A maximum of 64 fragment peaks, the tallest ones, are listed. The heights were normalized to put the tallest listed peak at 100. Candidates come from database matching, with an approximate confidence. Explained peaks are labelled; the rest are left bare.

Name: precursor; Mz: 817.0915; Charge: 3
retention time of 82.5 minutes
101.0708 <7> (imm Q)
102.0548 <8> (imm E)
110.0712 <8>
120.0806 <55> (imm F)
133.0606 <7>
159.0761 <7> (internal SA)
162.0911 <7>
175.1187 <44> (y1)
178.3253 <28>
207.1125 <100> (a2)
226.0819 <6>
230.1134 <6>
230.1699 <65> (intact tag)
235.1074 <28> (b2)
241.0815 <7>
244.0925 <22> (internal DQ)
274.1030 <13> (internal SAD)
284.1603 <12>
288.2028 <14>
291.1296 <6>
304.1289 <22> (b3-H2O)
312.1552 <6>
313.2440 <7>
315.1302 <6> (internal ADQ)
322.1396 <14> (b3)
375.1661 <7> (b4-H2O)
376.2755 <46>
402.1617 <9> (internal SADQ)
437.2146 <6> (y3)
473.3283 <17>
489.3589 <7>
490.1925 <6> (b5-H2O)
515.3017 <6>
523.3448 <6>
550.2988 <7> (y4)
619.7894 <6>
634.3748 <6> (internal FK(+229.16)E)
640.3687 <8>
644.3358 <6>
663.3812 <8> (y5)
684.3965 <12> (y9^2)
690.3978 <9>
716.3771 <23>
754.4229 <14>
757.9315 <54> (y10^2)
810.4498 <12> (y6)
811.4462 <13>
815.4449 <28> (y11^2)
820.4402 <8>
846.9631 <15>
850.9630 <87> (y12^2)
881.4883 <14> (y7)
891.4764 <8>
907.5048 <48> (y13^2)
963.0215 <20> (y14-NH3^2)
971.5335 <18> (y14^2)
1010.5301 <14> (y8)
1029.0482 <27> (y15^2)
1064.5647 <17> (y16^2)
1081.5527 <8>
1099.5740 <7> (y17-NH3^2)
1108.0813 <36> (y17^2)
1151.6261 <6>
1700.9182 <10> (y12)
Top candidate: SFSADQIADFK(+229.16)EAFLLFDR
Estimated probability: 99%
Not ruled out: none in contention
Calculated monoisotopic mass: 2448.2528 Da
Mass error: -0.1 ppm
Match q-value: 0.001
Precursor neutral mass: 2448.253 Da

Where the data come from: The sample originates from Mus musculus. Recorded for this sample: strain: C57BL/6J; material: quadriceps muscle; extract: TiO2 phosphopeptide enrichment (acetyl-lysine flow-through); sex: female; mixed groups: young, aged, aged + Corylin, pooled reference. Digestion enzyme: trypsin. MS/MS acquired on Orbitrap Fusion Lumos.